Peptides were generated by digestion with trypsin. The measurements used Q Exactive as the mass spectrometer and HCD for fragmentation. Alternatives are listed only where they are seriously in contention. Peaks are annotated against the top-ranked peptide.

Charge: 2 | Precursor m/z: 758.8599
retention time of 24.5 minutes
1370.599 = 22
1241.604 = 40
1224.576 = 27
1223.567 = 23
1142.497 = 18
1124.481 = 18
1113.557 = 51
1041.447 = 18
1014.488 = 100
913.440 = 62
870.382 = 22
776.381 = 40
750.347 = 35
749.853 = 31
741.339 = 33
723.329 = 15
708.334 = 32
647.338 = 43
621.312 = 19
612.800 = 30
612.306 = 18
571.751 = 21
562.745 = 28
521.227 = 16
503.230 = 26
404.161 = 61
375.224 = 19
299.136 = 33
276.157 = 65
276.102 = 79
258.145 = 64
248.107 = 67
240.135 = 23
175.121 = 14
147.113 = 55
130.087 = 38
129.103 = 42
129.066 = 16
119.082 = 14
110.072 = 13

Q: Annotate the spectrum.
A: 147.113 -> y1 +K, 276.157 -> y2 +E, 375.224 -> y3 +V, 647.338 -> y6 +GNT, 776.381 -> y7 +E, 913.440 -> y8 +H, 1014.488 -> y9 +T, 1113.557 -> y10 +V, 503.230 -> b4, 741.339 -> b6 +TH, 870.382 -> b7 +E, 1041.447 -> b9 +GN, 521.227 -> b9^2, 1142.497 -> b10 +T, 571.751 -> b10^2, 1370.599 -> b12 +VE, 129.103 -> y1-H2O, 130.087 -> y1-NH3, 258.145 -> y2-H2O, 723.329 -> b6-H2O, 1124.481 -> b10-H2O, 562.745 -> b10-H2O^2, 1223.567 -> b11-H2O, 749.853 -> precursor-H2O^2, 750.347 -> precursor-NH3^2, 110.072 -> imm. H, 1224.576 -> b11-H2O+i

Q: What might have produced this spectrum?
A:
* SC[Carbamidomethyl]RVTHEGNTVEK (high, 90%)

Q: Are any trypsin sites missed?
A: 1, on the C-terminal side of R3.

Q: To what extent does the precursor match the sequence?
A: The m/z should be 758.8623 in theory, so the error is -3.1 ppm.

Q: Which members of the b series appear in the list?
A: b4, b6, b7, b9, b10 and b12.